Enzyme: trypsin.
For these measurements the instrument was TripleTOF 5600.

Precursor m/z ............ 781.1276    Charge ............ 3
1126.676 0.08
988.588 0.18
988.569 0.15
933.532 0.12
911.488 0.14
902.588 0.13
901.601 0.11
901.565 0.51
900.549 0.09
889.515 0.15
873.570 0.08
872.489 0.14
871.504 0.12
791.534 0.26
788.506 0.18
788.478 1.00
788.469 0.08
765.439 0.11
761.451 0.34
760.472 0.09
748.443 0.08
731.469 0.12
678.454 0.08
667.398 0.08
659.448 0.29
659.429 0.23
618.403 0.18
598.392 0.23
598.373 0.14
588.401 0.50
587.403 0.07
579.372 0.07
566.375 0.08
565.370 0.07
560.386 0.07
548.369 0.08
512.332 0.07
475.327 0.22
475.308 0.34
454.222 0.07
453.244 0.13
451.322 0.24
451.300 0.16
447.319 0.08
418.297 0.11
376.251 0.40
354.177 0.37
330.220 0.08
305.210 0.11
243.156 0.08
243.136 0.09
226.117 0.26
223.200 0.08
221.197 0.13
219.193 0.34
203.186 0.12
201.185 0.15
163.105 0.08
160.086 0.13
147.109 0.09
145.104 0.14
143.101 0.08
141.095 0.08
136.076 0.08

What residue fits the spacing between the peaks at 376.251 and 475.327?
The match is valine (V): gap 99.076, residue mass 99.068.

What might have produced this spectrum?
[+304.2054]-AVLAELPQQVVQYFK[+304.2054] (confident)

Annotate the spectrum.
451.322 y1 +K[+304.2054]; 598.392 y2 +F; 761.451 y3 +Y; 889.515 y4 +Q; 988.569 y5 +V; 376.251 b1 +[+304.2054]-A; 475.327 b2 +V; 588.401 b3 +L; 659.448 b4 +A; 788.478 b5 +E; 901.565 b6 +L; 1126.676 b8 +PQ; 871.504 y4-H2O; 872.489 y4-NH3; 447.319 a2; 873.570 a6; 243.136 internal EL; 354.177 internal PQQ; 453.244 internal PQQV; 136.076 Imm-Y

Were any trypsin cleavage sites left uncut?
None.